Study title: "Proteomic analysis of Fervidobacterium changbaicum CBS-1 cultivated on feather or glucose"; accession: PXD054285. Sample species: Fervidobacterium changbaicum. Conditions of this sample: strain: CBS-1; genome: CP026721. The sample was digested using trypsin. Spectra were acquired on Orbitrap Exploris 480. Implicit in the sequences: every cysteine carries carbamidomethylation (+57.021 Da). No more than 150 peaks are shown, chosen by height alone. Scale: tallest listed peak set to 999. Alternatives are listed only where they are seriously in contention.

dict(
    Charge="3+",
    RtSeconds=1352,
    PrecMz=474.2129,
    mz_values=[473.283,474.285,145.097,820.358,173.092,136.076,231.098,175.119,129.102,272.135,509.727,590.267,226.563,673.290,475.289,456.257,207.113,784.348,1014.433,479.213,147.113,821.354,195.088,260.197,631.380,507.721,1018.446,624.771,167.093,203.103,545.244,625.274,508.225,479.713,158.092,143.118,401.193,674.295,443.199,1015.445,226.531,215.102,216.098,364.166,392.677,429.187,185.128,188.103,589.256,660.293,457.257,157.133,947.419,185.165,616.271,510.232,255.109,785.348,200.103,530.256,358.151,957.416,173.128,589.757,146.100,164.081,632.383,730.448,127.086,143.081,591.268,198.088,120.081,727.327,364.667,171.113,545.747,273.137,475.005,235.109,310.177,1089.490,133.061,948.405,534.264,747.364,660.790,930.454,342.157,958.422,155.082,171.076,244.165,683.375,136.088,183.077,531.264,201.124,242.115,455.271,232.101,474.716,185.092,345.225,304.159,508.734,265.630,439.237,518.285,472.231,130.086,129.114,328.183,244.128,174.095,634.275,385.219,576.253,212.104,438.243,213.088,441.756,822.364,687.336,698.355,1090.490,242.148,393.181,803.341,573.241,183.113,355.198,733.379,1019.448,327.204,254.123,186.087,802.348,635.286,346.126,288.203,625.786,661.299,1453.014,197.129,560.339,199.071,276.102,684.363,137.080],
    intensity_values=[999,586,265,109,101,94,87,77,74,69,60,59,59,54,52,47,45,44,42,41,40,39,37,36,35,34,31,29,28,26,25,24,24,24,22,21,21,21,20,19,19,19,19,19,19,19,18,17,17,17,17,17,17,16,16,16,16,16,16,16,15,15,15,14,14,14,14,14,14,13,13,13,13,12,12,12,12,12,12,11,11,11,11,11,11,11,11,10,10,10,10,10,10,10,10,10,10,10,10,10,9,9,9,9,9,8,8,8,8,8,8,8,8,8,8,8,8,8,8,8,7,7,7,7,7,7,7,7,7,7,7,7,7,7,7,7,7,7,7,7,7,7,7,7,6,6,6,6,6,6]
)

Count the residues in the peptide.
Residues: 13.

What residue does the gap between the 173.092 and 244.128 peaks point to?
They sit 71.036 apart, and that matches alanine (A) (residue mass 71.037).

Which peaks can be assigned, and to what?
y2 +PD	231.098
y3 +D	346.126
y5 +RN	616.271
y6 +G	673.290
y7 +F	820.358
y8 +H	957.416
y8^2+	479.213
y9 +G	1014.433
y9^2+	507.721
y10^2+ +Y	589.256
y11^2+ +A	624.771
y12^2+ +A	660.293
b2 +TA	173.092
b3 +A	244.128
y2-H2O	213.088
y7-H2O	802.348
y7-NH3	803.341
b2-H2O	155.082
b9-H2O^2+	472.231
a2	145.097
GHF internal	342.157
YGH internal	358.151
AYGH internal	429.187
GRND internal	443.199
immonium F	120.081
immonium R	129.114
immonium Y	136.076
immonium Y 13C	137.080
a2 13C	146.100
b2 13C	174.095
y2 13C	232.101
y8^2+ 13C	479.713
y9^2+ 13C	508.225
y10^2+ 13C	589.757
y11^2+ 13C	625.274
y12^2+ 13C	660.790
y6 13C	674.295
y7 13C	821.354
y7 13C2	822.364
y8 13C	958.422
y9 13C	1015.445

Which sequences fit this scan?
TAAYGHFGRNDPD
Estimated confidence: very high, 99%
Could also be: nothing close